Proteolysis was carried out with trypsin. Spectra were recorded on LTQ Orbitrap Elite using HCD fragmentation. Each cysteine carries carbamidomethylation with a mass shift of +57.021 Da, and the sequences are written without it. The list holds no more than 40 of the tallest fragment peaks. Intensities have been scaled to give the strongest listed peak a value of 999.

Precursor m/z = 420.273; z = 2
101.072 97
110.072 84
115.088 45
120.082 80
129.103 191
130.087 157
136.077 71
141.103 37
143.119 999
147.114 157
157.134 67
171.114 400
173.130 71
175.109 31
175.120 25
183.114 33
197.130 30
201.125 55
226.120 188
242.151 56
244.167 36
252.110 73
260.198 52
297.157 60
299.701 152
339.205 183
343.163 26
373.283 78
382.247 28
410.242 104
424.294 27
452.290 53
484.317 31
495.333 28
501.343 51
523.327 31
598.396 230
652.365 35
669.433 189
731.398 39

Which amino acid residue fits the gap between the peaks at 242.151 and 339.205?
A residue mass of 97.053, that of proline (P), matches the observed gap of 97.054.

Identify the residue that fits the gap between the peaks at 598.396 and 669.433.
The match is alanine (A): gap 71.037, residue mass 71.037.

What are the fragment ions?
147.114,y1 +K
260.198,y2 +L
373.283,y3 +L
501.343,y4 +Q
598.396,y5 +P
299.701,y5(2+)
669.433,y6 +A
171.114,b2 +GI
242.151,b3 +A
339.205,b4 +P
129.103,y1-H2O
130.087,y1-NH3
484.317,y4-NH3
143.119,a2
226.120,internal PQ
297.157,internal APQ
410.242,internal IAPQ
452.290,internal PQLL
101.072,imm(Q)

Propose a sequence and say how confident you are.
{"GIAPQLLK": "99%"}

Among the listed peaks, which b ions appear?
b2, b3 and b4.

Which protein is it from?
Mitochondrial thiamine pyrophosphate carrier 1 (ANT1, Q5AAQ7), residues 304 to 311.